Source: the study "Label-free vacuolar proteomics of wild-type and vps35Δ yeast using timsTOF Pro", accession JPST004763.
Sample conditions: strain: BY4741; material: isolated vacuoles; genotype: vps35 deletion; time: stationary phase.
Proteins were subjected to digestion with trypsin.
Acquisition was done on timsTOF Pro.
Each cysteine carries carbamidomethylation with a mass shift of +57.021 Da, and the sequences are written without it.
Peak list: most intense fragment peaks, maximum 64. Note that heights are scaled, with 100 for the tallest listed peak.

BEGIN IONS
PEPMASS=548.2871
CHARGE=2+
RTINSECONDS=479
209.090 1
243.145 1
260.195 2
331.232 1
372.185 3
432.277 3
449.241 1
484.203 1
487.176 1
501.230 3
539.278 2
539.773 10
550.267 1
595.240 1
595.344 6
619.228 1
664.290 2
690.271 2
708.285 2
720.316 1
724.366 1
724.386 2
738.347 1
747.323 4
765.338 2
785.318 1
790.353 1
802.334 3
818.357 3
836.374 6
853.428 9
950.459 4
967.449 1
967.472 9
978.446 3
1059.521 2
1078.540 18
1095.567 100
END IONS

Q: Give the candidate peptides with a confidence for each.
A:
  KNEEYTALK: 99%

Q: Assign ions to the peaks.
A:
y2	260.195
y3	331.232
y4	432.277
y5	595.344
y6	724.386
y7	853.428
y8	967.472
b2	243.145
b3	372.185
b4	501.230
b5	664.290
b6	765.338
b7	836.374
b4-NH3	484.203
b6-H2O	747.323
b7-H2O	818.357
parent-H2O²⁺	539.278
parent-NH3²⁺	539.773
parent	1095.567

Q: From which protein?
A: Dolichyl-phosphate-mannose--protein mannosyltransferase 6 (PMT6, P42934), residues 53 to 61.